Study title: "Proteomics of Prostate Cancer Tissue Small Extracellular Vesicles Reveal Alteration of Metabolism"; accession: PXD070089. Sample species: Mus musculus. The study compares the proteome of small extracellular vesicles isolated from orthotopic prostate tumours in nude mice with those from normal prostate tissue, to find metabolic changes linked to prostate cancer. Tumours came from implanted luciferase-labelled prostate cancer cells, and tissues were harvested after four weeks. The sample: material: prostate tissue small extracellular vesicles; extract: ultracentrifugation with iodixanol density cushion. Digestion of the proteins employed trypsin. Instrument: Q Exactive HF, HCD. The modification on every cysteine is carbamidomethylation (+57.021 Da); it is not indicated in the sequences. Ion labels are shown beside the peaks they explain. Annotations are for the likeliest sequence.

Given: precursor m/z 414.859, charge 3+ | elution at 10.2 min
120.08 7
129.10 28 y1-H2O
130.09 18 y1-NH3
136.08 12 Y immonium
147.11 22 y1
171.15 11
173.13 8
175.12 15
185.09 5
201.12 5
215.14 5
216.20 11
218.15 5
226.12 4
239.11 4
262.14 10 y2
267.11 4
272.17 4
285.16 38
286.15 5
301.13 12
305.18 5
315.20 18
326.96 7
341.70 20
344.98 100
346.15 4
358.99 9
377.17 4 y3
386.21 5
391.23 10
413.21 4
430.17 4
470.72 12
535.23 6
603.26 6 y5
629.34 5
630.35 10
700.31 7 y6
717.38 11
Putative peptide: LYHEPPEDDK
Est. probability: 0.99
Modified residues: none; Chemical formula: C55H79N13O20; Calculated mass: 1241.5564 Da; Share of listed intensity explained: 22%; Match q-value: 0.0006; From protein: Calsequestrin-1 (Casq1, O09165); Residues: 70-79; Organism: Mus musculus; Order not fixed by the main ion series: L1-E4, P6-E7